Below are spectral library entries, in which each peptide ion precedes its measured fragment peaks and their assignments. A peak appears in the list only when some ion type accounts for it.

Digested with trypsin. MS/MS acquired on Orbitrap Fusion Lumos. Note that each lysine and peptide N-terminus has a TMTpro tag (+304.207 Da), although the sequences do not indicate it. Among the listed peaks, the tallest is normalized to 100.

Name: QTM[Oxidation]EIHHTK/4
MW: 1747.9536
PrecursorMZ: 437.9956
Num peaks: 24
110.071 61 imm(H)
251.149 10 internal IH
275.124 16 internal HH
305.214 54 whole tag
336.211 42 y3-H2O++
345.217 42 y3++
362.182 10 internal EIH-H2O
380.193 15 internal EIH
404.741 25 y4-H2O++
405.278 15 a1
413.746 36 y4++
433.273 100 b1
451.319 72 y1
470.288 14 y5++
516.310 25 b2-H2O
525.803 32 y6-H2O++
534.317 31 b2
534.808 34 y6++
552.367 94 y2
576.327 19 y7-CH4SO++
608.328 15 y7++
671.417 8 y3-H2O
689.427 54 y3
826.481 7 y4
Confidence: near certain

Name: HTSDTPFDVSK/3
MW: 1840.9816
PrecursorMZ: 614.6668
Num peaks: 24
221.640 7 b1++
272.163 7 b2++
305.214 22 whole tag
360.155 57 internal PFD
364.187 14 b4-H2O++
373.193 51 b4++
414.711 35 b5-H2O++
423.717 25 b5++
442.272 30 b1
451.319 68 y1
472.243 13 b6++
538.351 100 y2
543.321 13 b2
594.287 10 b8-H2O++
603.290 24 b8++
630.354 7 b3
637.420 38 y3
745.377 43 b4
752.445 40 y4
818.434 8 a5
828.416 17 b5-H2O
846.425 34 b5
899.512 19 y5
996.572 9 y6
Confidence: near certain